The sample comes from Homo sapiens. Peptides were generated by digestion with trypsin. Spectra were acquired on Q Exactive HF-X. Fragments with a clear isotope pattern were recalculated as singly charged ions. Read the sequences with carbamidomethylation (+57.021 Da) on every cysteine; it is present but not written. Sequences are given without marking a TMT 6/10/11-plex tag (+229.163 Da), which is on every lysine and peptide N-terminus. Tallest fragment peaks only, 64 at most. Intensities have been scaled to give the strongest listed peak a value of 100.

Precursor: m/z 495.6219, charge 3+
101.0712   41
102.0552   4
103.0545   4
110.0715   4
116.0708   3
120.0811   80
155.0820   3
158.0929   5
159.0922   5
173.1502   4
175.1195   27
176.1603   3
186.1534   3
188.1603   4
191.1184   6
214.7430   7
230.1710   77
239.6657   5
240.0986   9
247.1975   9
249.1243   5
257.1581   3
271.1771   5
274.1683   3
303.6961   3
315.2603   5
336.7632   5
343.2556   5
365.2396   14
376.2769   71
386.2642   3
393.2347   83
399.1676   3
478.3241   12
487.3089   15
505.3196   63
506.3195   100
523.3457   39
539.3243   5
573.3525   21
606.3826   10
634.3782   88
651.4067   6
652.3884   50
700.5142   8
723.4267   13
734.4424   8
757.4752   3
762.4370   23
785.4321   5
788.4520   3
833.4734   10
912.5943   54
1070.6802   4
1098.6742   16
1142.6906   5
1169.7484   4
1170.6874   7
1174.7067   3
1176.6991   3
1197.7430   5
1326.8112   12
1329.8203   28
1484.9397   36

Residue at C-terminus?
K, lysine.

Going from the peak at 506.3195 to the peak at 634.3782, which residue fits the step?
The interval measures 128.0587 and matches glutamine (Q), residue mass 128.0586.

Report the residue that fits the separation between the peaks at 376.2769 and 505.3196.
Difference 129.0427, in line with glutamate (E) (residue mass 129.0426).

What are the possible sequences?
YLQQAFEK
Assignment confidence: 99%
Other possibilities: -

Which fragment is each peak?
| m/z | ion |
|---|---|
| 101.0712 | Q immonium |
| 102.0552 | E immonium |
| 120.0811 | F immonium |
| 230.1710 | tag ion |
| 365.2396 | a1 |
| 376.2769 | y1 |
| 393.2347 | b1 |
| 478.3241 | a2 |
| 487.3089 | y2-H2O |
| 505.3196 | y2 |
| 506.3195 | b2 |
| 606.3826 | a3 |
| 634.3782 | b3 |
| 652.3884 | y3 |
| 723.4267 | y4 |
| 734.4424 | a4 |
| 762.4370 | b4 |
| 833.4734 | b5 |

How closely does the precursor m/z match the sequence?
The theoretical m/z is 495.6220, which gives an error of -0.1 ppm.